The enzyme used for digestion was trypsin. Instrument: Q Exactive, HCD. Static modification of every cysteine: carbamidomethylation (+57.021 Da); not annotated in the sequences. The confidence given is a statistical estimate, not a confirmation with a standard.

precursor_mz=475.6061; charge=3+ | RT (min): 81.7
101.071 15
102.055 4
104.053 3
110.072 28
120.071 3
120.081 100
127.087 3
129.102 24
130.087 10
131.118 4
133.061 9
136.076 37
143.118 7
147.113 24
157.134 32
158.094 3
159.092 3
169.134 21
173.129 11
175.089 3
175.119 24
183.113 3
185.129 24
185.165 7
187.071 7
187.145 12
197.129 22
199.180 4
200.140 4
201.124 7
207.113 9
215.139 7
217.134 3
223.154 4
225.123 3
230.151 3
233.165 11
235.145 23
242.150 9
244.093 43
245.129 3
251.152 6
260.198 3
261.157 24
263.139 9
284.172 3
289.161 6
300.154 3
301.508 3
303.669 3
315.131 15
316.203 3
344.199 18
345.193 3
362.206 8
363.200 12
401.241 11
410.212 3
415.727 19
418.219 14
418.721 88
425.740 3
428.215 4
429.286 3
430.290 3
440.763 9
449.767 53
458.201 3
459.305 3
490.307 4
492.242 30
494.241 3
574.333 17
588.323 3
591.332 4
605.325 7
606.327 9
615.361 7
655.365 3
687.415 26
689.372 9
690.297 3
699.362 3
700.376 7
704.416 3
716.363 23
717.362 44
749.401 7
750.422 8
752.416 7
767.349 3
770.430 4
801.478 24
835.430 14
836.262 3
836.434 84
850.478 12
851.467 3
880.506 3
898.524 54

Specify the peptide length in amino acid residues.
Residues: 13.

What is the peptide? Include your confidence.
LADQVPPLGHLHK (99%)

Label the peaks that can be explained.
101.07 imm(Q), 110.07 imm(H), 129.10 y1-H2O, 130.09 y1-NH3, 147.11 y1, 157.13 a2, 185.13 b2, 284.17 y2, 300.15 b3, 315.13 int. ADQ, 344.20 y6-NH3++, 401.24 y7++, 428.22 b4, 449.77 y8++, 591.33 y5, 606.33 b6-H2O, 615.36 int. PPLGHL, 655.37 int. PLGHLH, 704.42 y6, 801.48 y7, 898.52 y8

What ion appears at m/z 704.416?
Peak m/z 704.416 -> y6: the last 6 residues (LGHLHK), charge 1+.

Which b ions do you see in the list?
b2, b3 and b4.